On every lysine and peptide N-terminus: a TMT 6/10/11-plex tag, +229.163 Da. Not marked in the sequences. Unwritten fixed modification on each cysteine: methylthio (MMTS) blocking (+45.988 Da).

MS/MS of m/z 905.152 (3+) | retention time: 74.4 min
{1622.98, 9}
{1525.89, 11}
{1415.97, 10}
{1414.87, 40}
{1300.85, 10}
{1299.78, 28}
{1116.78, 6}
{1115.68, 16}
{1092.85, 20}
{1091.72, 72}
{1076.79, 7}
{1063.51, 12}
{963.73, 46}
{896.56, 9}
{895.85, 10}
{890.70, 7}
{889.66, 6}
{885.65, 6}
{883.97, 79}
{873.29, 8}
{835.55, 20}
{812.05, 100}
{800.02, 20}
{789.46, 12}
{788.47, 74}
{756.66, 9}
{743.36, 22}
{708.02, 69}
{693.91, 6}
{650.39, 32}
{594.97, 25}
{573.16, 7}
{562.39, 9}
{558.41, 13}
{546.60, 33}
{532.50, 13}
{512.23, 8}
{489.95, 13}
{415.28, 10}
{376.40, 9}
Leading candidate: KLECLPPEPSPDDPESVK (confidence 99%)
Mods: only the fixed ones | Formula: C111[13C]12H200N23[15N]3O37S2 | Monoisotopic mass: 2712.4323 Da | Explained intensity: 77% | Cleavages seen: 10 of 17 | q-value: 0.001 | Protein: FAS-associated factor 2 (FAF2, Q96CS3) | Organism: Homo sapiens | Measured neutral mass: 2712.434 Da | Residues the ladder does not order: K1-E3, P7-E8, P11-D13, P14-E15, S16-V17
Explained peaks:
mz,ion
376.40,y1
415.28,b3²⁺
489.95,b4²⁺
546.60,b5²⁺
558.41,y8²⁺
562.39,y3
594.97,b6²⁺
650.39,y10²⁺
708.02,b8²⁺
756.66,b9²⁺
788.47,y5
789.46,y5 isotope
800.02,b10²⁺
812.05,y13²⁺
885.65,y6-H2O
963.73,b13²⁺
1076.79,b15²⁺
1091.72,b5
1092.85,b5 isotope
1115.68,y8
1116.78,y8 isotope
1299.78,y10
1300.85,y10 isotope
1414.87,b8
1415.97,b8 isotope
1525.89,y12
1622.98,y13

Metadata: Taxon: Homo sapiens. The proteins underwent trypsin digestion. Which instrument and fragmentation? Orbitrap Fusion Lumos and CID. Fragments were measured at unit resolution, so match them within 0.5 m/z.